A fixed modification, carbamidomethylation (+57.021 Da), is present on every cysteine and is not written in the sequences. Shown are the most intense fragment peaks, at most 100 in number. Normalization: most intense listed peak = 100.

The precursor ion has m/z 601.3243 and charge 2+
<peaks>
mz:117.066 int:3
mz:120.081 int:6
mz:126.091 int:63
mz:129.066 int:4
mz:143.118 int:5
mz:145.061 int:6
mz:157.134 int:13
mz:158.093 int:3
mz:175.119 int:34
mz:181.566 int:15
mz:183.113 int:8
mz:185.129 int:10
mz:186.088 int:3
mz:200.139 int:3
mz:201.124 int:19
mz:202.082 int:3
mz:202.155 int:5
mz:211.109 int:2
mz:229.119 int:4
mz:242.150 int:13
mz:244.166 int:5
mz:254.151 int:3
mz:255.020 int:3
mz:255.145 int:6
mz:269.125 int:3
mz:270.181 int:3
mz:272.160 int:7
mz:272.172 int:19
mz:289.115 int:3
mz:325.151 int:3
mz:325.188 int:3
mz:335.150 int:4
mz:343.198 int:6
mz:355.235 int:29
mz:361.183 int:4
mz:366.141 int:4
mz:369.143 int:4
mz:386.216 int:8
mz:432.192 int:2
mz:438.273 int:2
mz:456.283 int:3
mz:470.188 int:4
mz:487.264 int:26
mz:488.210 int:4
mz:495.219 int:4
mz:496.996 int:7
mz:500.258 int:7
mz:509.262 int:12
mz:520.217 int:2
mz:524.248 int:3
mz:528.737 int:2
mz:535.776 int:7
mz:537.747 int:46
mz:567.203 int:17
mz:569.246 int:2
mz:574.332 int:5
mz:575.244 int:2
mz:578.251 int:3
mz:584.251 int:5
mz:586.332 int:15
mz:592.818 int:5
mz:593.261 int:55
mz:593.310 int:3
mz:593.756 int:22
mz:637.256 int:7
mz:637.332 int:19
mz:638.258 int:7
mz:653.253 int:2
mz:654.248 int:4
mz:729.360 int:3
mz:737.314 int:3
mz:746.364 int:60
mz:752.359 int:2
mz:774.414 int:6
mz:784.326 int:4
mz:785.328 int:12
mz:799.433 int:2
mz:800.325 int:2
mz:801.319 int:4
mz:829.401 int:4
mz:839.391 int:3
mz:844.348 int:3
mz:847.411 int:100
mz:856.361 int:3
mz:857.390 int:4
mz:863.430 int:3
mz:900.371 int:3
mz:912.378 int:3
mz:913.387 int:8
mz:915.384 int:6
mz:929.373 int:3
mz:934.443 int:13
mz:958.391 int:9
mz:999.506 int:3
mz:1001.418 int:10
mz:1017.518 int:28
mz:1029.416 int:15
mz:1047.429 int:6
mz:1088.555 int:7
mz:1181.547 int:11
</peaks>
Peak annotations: y1 +R = 175.119 | y2 +P = 272.172 | y3 +N = 386.216 | y4 +T = 487.264 | y5 +V = 586.332 | y6 +C = 746.364 | y7 +T = 847.411 | y8 +K(ac) = 1017.518 | y8++ = 509.262 | y9 +A = 1088.555 | b2 +LA = 185.129 | b3 +K(ac) = 355.235 | b4 +T = 456.283 | y1-NH3 = 158.093 | y2-NH3 = 255.145 | y7-H2O = 829.401 | y8-H2O = 999.506 | y8-H2O++ = 500.258 | y9-H2O++ = 535.776 | b4-H2O = 438.273 | a2 = 157.134 | VT-H2O internal = 183.113 | VT internal = 201.124 | AK(ac) internal = 242.150 | K(ac)T-CO internal = 244.166 | K(ac)T-H2O internal = 254.151 | K(ac)T internal = 272.160 | AK(ac)T-H2O internal = 325.188 | AK(ac)T internal = 343.198 | K(ac)TC internal = 432.192 | immonium K(ac)-NH3 = 126.091 | immonium K(ac) = 143.118
Assignment: LAK(ac)TCVTNPR
How sure: almost certain
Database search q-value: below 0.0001 | Neutral mass: 1200.634 Da

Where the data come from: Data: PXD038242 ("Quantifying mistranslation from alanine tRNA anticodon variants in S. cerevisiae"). The sample analysed here came from Saccharomyces cerevisiae. Sample conditions: material: cells; medium: medium lacking leucine and uracil. Proteins were subjected to digestion with trypsin. Fragmentation: HCD; instrument: Orbitrap Eclipse.